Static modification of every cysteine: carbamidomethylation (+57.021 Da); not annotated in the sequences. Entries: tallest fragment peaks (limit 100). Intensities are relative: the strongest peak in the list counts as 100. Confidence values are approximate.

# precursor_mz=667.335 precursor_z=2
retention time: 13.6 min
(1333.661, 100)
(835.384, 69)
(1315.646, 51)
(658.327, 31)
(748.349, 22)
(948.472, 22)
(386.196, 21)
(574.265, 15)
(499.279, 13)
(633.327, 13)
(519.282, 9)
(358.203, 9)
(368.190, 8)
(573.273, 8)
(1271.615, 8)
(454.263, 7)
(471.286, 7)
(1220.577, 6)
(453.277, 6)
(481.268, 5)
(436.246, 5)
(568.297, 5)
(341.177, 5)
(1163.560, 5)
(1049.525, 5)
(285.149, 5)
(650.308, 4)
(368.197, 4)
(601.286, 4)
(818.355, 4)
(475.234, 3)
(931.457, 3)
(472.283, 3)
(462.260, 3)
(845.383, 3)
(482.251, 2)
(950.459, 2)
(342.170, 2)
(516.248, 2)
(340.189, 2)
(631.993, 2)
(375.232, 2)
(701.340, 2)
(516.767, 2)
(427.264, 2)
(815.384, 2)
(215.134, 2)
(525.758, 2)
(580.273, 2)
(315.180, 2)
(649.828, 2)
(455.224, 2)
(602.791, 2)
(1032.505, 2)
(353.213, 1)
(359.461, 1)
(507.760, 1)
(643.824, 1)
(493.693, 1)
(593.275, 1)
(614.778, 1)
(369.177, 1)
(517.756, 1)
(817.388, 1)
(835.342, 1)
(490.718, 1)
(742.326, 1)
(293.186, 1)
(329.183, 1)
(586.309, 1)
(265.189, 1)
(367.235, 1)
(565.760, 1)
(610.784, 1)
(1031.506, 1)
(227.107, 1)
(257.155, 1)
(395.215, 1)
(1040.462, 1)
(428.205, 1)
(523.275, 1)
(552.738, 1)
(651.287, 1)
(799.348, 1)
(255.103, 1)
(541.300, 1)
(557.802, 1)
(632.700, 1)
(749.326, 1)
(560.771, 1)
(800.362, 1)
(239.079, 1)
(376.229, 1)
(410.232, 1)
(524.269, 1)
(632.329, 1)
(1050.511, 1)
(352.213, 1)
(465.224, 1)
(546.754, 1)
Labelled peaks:
375.232	y3+ +VTR
462.260	y4+ +S
519.282	y5+ +G
633.327	y6+ +N
748.349	y7+ +D
835.384	y8+ +S
948.472	y9+ +L
1049.525	y10+ +T
1163.560	y11+ +N
1220.577	y12+ +G
610.784	y12++
285.149	b3+ +LGN
386.196	b4+ +T
499.279	b5+ +L
586.309	b6+ +S
701.340	b7+ +D
815.384	b8+ +N
358.203	y3-NH3+
817.388	y8-H2O+
818.355	y8-NH3+
931.457	y9-NH3+
1031.506	y10-H2O+
1032.505	y10-NH3+
516.248	y10-H2O++
573.273	y11-H2O++
368.190	b4-H2O+
369.177	b4-NH3+
481.268	b5-H2O+
482.251	b5-NH3+
568.297	b6-H2O+
257.155	a3+
471.286	a5+
658.327	p-H2O++
1333.661	p+
Rank 1: LGNTLSDNGSVTR - 0.99
Modifications: none
Calculated monoisotopic mass: 1332.6634 Da
Bond coverage: 10 of 12

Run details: The peptides come from proteins digested with trypsin.